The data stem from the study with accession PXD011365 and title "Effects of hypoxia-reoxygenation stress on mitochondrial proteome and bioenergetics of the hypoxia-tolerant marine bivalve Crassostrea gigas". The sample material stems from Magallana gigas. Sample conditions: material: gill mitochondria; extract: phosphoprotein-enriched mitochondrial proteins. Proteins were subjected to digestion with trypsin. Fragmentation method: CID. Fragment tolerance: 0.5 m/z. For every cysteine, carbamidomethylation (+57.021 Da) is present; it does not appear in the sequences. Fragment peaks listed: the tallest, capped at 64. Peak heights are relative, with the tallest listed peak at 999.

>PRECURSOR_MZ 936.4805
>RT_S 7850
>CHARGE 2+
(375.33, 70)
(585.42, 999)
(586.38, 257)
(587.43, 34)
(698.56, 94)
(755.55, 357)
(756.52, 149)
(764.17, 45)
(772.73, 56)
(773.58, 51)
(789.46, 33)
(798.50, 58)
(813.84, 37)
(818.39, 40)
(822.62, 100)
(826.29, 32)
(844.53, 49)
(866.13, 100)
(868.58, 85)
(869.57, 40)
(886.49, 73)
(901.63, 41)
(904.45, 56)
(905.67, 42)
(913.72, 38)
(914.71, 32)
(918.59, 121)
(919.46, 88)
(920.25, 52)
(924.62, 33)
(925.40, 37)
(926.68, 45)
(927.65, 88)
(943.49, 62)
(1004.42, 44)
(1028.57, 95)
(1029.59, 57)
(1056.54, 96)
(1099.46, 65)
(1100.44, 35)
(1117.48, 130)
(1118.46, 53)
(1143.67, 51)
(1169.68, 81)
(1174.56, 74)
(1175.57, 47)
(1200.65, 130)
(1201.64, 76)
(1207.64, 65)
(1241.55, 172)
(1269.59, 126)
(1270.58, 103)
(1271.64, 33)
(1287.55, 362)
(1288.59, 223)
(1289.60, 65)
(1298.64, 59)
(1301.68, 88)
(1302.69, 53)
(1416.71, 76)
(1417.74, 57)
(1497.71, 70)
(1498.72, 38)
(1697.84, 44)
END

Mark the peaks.
375.33 is y3 +LSR | 585.42 is y5 +PI | 698.56 is y6 +L | 755.55 is y7 +G | 868.58 is y8 +L | 1028.57 is y9 +C | 1143.67 is y10 +D | 1200.65 is y11 +G | 1301.68 is y12 +T | 1416.71 is y13 +D | 822.62 is y15^2+ +VQ | 844.53 is b8 | 1004.42 is b9 +C | 1117.48 is b10 +L | 1174.56 is b11 +G | 1287.55 is b12 +L | 1497.71 is b14 +PI | 1697.84 is b16 +LS | 826.29 is b8-H2O | 1099.46 is b10-H2O | 1269.59 is b12-H2O | 927.65 is p-H2O^2+ | 586.38 is y5 iso1 | 756.52 is y7 iso1 | 869.57 is y8 iso1 | 1029.59 is y9 iso1 | 1118.46 is b10 iso1 | 1175.57 is b11 iso1 | 1201.64 is y11 iso1 | 1288.59 is b12 iso1 | 1302.69 is y12 iso1 | 1417.74 is y13 iso1 | 1498.72 is b14 iso1

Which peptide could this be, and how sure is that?
IDVQDTGDCLGLPILSR (0.99)

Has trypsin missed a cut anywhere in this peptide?
No, none.

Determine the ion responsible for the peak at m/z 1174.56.
You are looking at b11 at m/z 1174.56, which corresponds to the first 11 residues (IDVQDTGDCLG), charge 1+.

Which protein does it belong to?
Peptidoglycan recognition protein (CGI_10009905, K1RK66), residues 73 to 89 (not unique: other genes encoding it, 1).